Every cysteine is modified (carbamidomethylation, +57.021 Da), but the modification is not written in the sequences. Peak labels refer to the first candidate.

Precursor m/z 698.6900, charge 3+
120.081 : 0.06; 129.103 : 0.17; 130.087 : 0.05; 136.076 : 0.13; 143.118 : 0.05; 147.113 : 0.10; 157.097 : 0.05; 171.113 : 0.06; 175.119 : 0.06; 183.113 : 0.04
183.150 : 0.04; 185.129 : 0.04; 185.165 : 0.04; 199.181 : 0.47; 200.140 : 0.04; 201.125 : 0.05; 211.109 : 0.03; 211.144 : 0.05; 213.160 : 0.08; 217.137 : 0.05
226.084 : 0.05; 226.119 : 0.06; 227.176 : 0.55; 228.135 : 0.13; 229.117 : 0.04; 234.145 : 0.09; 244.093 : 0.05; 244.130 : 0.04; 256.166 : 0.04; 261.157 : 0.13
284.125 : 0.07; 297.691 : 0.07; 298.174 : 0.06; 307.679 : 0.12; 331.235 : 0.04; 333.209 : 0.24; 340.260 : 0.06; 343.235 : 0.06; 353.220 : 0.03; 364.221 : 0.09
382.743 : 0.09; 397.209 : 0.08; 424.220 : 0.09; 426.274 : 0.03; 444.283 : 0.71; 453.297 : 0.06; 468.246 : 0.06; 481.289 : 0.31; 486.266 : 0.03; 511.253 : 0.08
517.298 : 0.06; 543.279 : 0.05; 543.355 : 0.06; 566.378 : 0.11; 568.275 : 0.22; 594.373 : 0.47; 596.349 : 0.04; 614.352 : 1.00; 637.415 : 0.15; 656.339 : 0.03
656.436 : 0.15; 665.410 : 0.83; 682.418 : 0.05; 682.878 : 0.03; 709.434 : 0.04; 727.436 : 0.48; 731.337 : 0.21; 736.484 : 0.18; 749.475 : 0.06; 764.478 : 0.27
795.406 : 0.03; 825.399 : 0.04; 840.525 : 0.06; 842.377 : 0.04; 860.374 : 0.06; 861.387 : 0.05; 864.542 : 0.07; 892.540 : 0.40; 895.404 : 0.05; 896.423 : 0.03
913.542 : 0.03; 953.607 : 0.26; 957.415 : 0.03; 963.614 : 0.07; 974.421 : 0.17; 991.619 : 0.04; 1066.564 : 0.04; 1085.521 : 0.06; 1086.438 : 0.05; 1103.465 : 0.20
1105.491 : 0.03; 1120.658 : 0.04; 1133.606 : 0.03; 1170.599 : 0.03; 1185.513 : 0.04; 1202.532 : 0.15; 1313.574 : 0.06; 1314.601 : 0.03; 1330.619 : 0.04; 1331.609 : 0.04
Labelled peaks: 129.103 [y1-H2O]; 130.087 [y1-NH3]; 136.076 [immonium Y]; 147.113 [y1]; 244.130 [y2-NH3]; 261.157 [y2]; 297.691 [b6(2+)]; 333.209 [b7(2+)]; 382.743 [b8(2+)]; 424.220 [y3]; 453.297 [a5]; 481.289 [b5]; 511.253 [y4]; 566.378 [a6]; 568.275 [y5]; 594.373 [b6]; 637.415 [a7]; 665.410 [b7]; 731.337 [y6]; 736.484 [a8]; 764.478 [b8]; 842.377 [y7-H2O]; 860.374 [y7]; 864.542 [a9]; 892.540 [b9]; 974.421 [y8]; 1086.438 [y9-NH3]; 1103.465 [y9]; 1120.658 [b11]; 1185.513 [y10-NH3]; 1202.532 [y10]; 1313.574 [y11-NH3]
Best match: RGGPIIAVQVENEYGSYNK, near certain, 99%
PTMs: none
Formula: C92H144N26O30
Calculated mass: 2093.0542 Da
Intensity explained: 44%
Backbone bonds with an ion: 14 of 18
Residues whose order the peaks leave open: R1-I5

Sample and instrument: Species of origin: Homo sapiens. The enzyme used for digestion was trypsin. Which fragmentation method? HCD.